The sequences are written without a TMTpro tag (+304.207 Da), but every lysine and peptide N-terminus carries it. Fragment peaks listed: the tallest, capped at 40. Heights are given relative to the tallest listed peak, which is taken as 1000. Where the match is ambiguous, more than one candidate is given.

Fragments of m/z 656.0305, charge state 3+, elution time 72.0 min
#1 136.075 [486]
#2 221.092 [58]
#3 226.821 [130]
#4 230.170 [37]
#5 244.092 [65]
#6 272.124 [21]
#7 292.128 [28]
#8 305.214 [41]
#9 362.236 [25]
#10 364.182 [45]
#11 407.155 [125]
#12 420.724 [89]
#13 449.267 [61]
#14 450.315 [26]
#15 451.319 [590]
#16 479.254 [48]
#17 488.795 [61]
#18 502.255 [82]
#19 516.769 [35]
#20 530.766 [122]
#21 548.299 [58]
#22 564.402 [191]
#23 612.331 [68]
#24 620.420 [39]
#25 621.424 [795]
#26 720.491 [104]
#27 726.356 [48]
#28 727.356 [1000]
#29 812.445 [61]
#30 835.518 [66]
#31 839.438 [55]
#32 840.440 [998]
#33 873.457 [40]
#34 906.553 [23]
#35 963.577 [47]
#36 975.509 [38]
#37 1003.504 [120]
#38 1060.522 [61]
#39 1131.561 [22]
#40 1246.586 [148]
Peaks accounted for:
y1 +K 451.319
y2 +L 564.402
y3 +G 621.424
y4 +V 720.491
y5 +D 835.518
y6 +A 906.553
y7 +G 963.577
b1 +G 362.236
b2 +S 449.267
b3 +Y 612.331
b4 +D 727.356
b5 +L 840.440
b6 +Y 1003.504
b7 +G 1060.522
b8 +A 1131.561
b9 +D 1246.586
a5 812.445
a6 975.509
YG internal 221.092
GAD internal 244.092
DVG internal 272.124
YGA internal 292.128
YGAD internal 407.155
Y immonium 136.075
tag ion 305.214
Leading candidate: GSYDLYGADVGLK
Match confidence: very high, 99%
Competing matches: nothing close
Mods: only the fixed ones
Elemental formula: C77[13C]14H142N16[15N]4O27
Matched intensity: 85%
Cleavages seen: 12 of 12
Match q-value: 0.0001
Order not fixed by the main ion series: none

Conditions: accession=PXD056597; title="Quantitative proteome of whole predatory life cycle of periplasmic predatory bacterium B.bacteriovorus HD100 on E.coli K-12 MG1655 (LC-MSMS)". The biological source of the sample is Bdellovibrio bacteriovorus HD100. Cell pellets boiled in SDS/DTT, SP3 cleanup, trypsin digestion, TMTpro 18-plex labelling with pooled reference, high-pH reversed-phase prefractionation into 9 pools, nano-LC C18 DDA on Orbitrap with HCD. Sample conditions: strain: HD100 and K-12 MG1655; material: cell pellet; genotype: wild type; medium: Ca/HEPES buffer. Digested with trypsin. Measurements were performed with Orbitrap Fusion Lumos as the instrument.